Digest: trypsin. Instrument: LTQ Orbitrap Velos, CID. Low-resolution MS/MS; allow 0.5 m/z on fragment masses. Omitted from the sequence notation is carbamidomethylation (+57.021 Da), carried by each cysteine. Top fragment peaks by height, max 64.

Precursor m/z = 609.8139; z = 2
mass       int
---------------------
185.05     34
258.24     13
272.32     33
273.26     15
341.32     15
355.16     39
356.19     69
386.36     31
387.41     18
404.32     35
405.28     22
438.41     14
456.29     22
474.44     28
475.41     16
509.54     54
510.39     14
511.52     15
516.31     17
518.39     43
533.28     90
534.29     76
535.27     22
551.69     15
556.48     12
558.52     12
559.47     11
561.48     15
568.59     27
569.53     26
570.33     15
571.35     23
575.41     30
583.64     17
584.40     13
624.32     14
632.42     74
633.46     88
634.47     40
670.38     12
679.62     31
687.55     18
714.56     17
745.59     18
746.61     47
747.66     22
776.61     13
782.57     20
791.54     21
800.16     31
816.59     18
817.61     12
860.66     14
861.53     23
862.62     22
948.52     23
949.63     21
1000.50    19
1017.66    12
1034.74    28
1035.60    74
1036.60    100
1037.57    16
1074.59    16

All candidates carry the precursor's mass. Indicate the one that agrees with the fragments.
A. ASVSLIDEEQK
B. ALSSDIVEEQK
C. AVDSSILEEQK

B - ALSSDIVEEQK. How many b and y ions match? 4 for A, 9 for B and 2 for C.

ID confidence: high
Annotated peaks: b2 (185.05); y2-NH3 (258.24); b3 (272.32); b4-H2O (341.32); y3 (404.32); b5-H2O (456.29); b5 or y8 2+ (474.44); y4-NH3 (516.31); y4 (533.28); y5 (632.42); y6 (745.59); y7 (860.66); y9 (1034.74)